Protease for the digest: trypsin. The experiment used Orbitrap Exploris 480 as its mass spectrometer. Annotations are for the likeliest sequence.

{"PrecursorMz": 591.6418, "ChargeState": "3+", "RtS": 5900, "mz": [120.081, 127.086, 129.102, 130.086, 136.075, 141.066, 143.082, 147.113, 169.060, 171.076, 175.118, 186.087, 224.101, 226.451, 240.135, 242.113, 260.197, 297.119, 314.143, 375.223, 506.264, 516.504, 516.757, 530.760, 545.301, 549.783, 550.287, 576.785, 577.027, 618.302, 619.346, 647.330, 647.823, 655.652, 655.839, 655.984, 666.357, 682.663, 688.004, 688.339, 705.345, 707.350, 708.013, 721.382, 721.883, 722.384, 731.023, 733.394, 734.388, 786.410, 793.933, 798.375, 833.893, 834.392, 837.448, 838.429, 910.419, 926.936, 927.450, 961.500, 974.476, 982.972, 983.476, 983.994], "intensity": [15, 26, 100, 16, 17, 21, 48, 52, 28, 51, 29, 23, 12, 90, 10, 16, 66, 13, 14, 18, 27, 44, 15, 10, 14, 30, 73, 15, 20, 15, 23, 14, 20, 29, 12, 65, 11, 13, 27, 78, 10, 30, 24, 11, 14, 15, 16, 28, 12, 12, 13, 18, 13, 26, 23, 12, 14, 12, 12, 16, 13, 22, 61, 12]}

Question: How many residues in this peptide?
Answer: 15 residues in total.

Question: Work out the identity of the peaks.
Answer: 147.113 is y1 +K | 260.197 is y2 +I | 375.223 is y3 +D | 506.264 is y4 +M | 619.346 is y5 +L | 733.394 is y6 +N | 961.500 is y8 +DL | 545.301 is y9²⁺ +K | 186.087 is b2 +AN | 314.143 is b3 +Q | 927.450 is b8 | 129.102 is y1-H2O | 130.086 is y1-NH3 | 721.382 is y12-H2O²⁺ | 721.883 is y12-NH3²⁺ | 169.060 is b2-NH3 | 297.119 is b3-NH3 | 910.419 is b8-NH3 | 722.384 is y12-NH3²⁺+i

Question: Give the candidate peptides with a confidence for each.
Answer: ANQQLEKDLNLMDIK
Conf.: 90%

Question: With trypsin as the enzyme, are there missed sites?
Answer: 1 in total, after K7.

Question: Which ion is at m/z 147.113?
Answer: The annotation at m/z 147.113 is y1, which stands for the last residue (K), charge 1+.

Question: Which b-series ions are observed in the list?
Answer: b2, b3 and b8.

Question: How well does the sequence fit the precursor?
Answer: The theoretical value, m/z 591.6452, yields a relative error of -5.8 ppm.